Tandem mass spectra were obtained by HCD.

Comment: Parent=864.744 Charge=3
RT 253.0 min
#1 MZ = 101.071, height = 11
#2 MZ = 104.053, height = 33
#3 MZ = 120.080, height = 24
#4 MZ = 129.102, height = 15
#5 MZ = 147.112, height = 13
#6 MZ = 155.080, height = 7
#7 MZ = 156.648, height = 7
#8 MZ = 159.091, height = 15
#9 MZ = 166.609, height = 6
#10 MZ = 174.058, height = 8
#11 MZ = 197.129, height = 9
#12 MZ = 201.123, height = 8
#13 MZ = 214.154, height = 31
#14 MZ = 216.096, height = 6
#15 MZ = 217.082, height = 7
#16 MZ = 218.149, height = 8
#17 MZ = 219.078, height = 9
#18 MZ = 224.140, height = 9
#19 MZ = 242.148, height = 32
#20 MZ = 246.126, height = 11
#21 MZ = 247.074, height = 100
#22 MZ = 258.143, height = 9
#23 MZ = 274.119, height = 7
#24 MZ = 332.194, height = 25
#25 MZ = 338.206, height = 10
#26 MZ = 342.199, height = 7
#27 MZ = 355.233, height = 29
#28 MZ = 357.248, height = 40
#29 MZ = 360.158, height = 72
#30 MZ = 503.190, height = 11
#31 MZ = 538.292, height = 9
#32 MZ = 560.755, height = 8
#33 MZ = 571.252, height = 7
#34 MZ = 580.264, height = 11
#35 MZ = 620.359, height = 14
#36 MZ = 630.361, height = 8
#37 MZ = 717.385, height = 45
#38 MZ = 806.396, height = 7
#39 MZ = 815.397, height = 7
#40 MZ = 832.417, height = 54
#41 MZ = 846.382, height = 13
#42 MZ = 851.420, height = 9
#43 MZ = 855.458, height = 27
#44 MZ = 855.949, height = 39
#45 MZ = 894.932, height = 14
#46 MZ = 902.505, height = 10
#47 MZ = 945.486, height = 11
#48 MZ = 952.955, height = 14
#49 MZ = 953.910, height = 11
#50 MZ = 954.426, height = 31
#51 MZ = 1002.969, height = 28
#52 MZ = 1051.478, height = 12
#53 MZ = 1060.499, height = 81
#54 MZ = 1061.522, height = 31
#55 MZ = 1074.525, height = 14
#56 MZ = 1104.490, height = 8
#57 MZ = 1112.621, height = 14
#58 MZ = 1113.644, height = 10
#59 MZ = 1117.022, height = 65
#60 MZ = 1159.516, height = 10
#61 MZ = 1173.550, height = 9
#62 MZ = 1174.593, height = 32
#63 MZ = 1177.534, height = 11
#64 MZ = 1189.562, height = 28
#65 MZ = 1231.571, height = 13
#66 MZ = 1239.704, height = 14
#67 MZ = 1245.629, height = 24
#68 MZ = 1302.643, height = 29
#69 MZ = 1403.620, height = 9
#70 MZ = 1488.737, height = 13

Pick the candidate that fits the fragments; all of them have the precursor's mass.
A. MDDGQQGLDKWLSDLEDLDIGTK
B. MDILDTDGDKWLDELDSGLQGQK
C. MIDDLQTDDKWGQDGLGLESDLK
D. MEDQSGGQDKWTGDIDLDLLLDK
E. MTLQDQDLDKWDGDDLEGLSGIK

B - MDILDTDGDKWLDELDSGLQGQK. How many b and y ions match? 2 for A, 18 for B, 5 for C, 1 for D and 1 for E.

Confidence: 99%
Fragment ions:
247.074,b2
1060.499,y19++
360.158,b3
1117.022,y20++
832.417,y8
717.385,y7
104.053,immonium M
242.148,internal LQ
214.154,internal LQ-CO
1302.643,y12
1002.969,y18++
1189.562,y11
332.194,y3
159.091,immonium W
129.102,y1-H2O
894.932,y16++
1074.525,y10
147.112,y1
1488.737,y13
1051.478,y19-H2O++
101.071,immonium Q
945.486,y9
1159.516,b21++
219.078,a2
258.143,y2-NH3
1104.490,b10
630.361,y6
815.397,y8-NH3
217.082,internal DT
342.199,internal DIL